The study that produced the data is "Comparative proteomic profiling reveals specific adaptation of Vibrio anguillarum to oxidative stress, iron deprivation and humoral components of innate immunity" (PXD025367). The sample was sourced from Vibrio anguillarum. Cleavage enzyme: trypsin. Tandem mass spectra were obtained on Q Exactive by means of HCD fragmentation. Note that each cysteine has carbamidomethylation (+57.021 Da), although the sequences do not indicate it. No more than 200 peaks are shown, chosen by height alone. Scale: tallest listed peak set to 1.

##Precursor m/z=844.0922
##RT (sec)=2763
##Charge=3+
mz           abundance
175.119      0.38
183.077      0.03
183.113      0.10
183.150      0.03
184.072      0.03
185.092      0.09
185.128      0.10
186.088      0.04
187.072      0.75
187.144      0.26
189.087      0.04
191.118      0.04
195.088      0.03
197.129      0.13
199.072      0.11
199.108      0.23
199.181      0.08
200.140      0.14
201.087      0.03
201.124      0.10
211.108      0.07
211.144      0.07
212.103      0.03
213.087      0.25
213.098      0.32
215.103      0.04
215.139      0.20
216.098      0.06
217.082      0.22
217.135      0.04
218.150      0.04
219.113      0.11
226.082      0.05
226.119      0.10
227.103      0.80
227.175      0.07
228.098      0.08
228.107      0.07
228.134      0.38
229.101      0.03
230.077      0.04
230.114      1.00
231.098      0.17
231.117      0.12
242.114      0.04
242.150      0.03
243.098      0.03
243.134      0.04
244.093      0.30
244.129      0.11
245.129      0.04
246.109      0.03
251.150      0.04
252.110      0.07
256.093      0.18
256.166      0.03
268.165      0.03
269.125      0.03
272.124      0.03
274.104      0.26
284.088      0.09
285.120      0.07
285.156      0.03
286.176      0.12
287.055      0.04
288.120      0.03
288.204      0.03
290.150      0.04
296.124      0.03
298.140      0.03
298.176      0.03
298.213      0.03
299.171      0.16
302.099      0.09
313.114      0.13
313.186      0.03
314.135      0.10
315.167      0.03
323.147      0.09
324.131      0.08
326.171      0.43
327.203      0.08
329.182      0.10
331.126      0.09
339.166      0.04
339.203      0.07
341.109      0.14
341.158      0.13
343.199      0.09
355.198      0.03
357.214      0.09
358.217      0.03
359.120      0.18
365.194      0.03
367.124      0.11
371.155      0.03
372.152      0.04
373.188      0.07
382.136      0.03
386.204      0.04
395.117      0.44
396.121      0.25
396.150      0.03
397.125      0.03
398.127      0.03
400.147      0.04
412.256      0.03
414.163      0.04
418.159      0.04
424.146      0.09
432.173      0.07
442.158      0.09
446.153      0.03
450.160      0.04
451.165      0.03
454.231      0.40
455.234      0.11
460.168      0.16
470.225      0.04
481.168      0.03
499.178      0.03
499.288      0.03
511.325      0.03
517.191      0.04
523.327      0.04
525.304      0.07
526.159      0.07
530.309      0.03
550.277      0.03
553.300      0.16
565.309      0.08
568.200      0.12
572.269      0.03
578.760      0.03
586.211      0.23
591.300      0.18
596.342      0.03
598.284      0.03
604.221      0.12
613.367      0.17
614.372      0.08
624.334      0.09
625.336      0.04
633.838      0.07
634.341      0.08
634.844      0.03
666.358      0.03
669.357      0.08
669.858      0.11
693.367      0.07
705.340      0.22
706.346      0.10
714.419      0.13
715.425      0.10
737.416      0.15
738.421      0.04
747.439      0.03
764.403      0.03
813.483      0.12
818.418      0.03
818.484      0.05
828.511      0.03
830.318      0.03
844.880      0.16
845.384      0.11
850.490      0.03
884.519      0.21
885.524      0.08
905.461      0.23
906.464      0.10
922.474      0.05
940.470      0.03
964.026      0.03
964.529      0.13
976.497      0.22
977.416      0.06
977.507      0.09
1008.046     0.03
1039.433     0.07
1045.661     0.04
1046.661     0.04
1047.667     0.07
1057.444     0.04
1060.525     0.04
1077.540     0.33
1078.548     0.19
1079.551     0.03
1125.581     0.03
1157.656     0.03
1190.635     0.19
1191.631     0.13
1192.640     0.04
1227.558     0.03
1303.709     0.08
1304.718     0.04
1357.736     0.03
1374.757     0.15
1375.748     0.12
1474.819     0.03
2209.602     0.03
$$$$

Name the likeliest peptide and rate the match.
1. GEGDTGSPEVQVALLTASINHLQGH	very high, 99%

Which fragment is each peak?
213.098: y2; 341.158: y3; 591.300: y5; 705.340: y6; 905.461: y8; 976.497: y9; 1077.540: y10; 1190.635: y11; 1303.709: y12; 1374.757: y13; 737.416: y14^2; 964.026: y18^2; 187.072: b2; 244.093: b3; 359.120: b4; 460.168: b5; 517.191: b6; 604.221: b7; 830.318: b9; 1057.444: b11; 1227.558: b13; 195.088: y2-H2O; 323.147: y3-H2O; 324.131: y3-NH3; 219.113: y4-NH3^2; 1060.525: y10-NH3; 1357.736: y13-NH3; 226.082: b3-H2O; 341.109: b4-H2O; 442.158: b5-H2O; 499.178: b6-H2O; 586.211: b7-H2O; 1039.433: b11-H2O; 216.098: a3; 331.126: a4; 432.173: a5; 228.098: internal TGS-H2O; 242.114: internal GSP; 246.109: internal TGS; 256.093: internal GDT-H2O; 268.165: internal LTA-H2O; 274.104: internal GDT; 284.088: internal EGD-H2O; 286.176: internal LTA; 296.124: internal SPE-H2O; 298.213: internal ALL; 299.171: internal QVA; 302.099: internal EGD; 314.135: internal SPE; 315.167: internal SIN; 326.171: internal PEV; 327.203: internal VQV; 365.194: internal INH; 371.155: internal GSPE; 386.204: internal ASIN; 412.256: internal QVAL; 454.231: internal PEVQ; 553.300: internal PEVQV; 624.334: internal PEVQVA; 229.101: internal TGS-H2O iso1; 455.234: internal PEVQ iso1; 625.336: internal PEVQVA iso1; 706.346: y6 iso1; 906.464: y8 iso1; 977.507: y9 iso1; 1078.548: y10 iso1; 1079.551: y10 iso2; 1191.631: y11 iso1; 1192.640: y11 iso2; 1304.718: y12 iso1

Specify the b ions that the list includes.
b2, b3, b4, b5, b6, b7, b9, b11 and b13.

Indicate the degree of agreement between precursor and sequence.
The calculated m/z is 844.0893, so the error is +3.5 ppm.

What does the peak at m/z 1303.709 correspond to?
m/z 1303.709 represents y12, namely the last 12 residues (LLTASINHLQGH), charge 1+.